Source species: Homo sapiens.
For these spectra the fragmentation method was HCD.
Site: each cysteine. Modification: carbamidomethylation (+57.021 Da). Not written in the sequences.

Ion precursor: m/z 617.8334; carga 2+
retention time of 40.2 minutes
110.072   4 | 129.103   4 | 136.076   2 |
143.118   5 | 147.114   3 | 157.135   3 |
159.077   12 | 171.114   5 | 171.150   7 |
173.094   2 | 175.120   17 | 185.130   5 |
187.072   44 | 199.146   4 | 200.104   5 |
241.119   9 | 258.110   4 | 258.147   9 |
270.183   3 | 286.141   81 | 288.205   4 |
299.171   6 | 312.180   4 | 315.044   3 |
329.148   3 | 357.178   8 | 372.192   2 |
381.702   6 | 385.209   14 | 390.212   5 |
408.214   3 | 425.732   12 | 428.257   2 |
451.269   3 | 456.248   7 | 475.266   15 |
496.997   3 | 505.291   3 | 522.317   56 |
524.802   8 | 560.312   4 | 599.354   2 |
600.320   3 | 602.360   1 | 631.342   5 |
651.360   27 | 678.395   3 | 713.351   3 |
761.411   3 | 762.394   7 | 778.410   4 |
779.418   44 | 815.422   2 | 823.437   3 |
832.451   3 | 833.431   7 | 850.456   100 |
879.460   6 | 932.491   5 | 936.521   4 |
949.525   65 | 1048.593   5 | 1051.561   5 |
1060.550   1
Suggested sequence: DAVVAQEPLHR, firm, 99%
Mass error: +4.6 ppm | Share of listed intensity explained: 86% | Bond coverage: 8 of 10 | From protein: 116 kDa U5 small nuclear ribonucleoprotein component (EFTUD2, Q15029) | Measured neutral mass: 1233.652 Da | Residues the ladder does not order: D1-A2, P8-L9
Annotation: 110.072 (Imm-H); 143.118 (internal AV-CO); 159.077 (a2); 171.114 (internal AV); 171.150 (internal VV-CO); 175.120 (y1); 187.072 (b2); 199.146 (internal VV); 200.104 (internal AQ); 258.110 (internal QE); 258.147 (a3); 270.183 (internal AVV); 286.141 (b3); 299.171 (internal VAQ); 312.180 (y2); 329.148 (internal AQE); 381.702 (y6-NH3²⁺); 385.209 (b4); 390.212 (y6²⁺); 425.732 (y7²⁺); 456.248 (b5); 475.266 (y8²⁺); 505.291 (y4-NH3); 522.317 (y4); 524.802 (y9²⁺); 651.360 (y5); 713.351 (b7); 761.411 (y6-H2O); 762.394 (y6-NH3); 779.418 (y6); 832.451 (y7-H2O); 833.431 (y7-NH3); 850.456 (y7); 932.491 (y8-NH3); 949.525 (y8); 1048.593 (y9); 1060.550 (b10)